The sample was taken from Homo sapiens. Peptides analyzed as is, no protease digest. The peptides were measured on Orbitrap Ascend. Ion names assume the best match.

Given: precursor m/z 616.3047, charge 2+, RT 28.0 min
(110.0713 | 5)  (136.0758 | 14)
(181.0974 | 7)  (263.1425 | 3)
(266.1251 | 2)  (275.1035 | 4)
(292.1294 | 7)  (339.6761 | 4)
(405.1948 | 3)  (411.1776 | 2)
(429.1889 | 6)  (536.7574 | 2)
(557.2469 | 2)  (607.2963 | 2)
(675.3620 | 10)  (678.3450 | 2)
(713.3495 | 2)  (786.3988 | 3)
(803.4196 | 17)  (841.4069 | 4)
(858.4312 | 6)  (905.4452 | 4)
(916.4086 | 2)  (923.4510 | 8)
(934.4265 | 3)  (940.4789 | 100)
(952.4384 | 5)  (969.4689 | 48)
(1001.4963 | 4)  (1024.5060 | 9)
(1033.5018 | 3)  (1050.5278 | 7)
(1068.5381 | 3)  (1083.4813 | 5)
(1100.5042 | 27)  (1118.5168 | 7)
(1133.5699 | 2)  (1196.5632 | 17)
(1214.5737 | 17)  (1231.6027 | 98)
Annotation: 940.4789 [y7], 1231.6027 [parent], 969.4689 [b7], 1100.5042 [b8], 803.4196 [y6], 136.0758 [Imm-Y], 675.3620 [y5], 923.4510 [y7-NH3], 292.1294 [b2], 429.1889 [b3], 952.4384 [b7-NH3], 1083.4813 [b8-NH3], 110.0713 [Imm-H], 275.1035 [b2-NH3], 841.4069 [b6], 263.1425 [y2], 1068.5381 [y8], 786.3988 [y6-NH3], 713.3495 [b5], 266.1251 [int(QH)], 411.1776 [b3-H2O], 607.2963 [parent-H2O^2], 557.2469 [b4]
Ranked matches: {"YQHQRQQML": 0.99}
Mods: none
Matched intensity: 79%
Backbone bonds with an ion: 8 of 8
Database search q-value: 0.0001
Organism: Homo sapiens
Observed mass: 1230.595 Da
Stretches of unproven order: none